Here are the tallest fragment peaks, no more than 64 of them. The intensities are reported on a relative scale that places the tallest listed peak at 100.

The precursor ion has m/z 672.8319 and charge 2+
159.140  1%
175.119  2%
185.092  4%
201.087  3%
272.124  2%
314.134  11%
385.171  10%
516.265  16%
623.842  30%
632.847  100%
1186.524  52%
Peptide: [Acetyl]-AAEAAGGK[TMT6plex]Y[Phospho]R (90%)
PTMs: acetylation on the N-terminus, a TMT 6/10/11-plex tag on K8 and phosphorylation on Y9
Chemical formula: C52[13C]4H91N15[15N]O20P
Theoretical neutral mass: 1343.6438 Da
Intensity explained: 33%
Protein: Exocyst complex component 4 (EXOC4, Q96A65)
Residues: 2-11
Explained peaks:
y1	175.119
y7(2+)	516.265
b2	185.092
b3	314.134
b4	385.171
prec-H3PO4(2+)	623.842
int(AEA)	272.124

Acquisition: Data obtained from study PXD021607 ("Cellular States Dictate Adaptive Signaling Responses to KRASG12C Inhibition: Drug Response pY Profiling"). The sample was taken from Homo sapiens. Sample conditions: material: KRAS G12C lung cancer cell lines; genotype: KRAS G12C; extract: phosphotyrosine peptide enrichment (anti-pY-1000 and IMAC). Proteins were proteolysed with trypsin. Spectrometer: Q Exactive.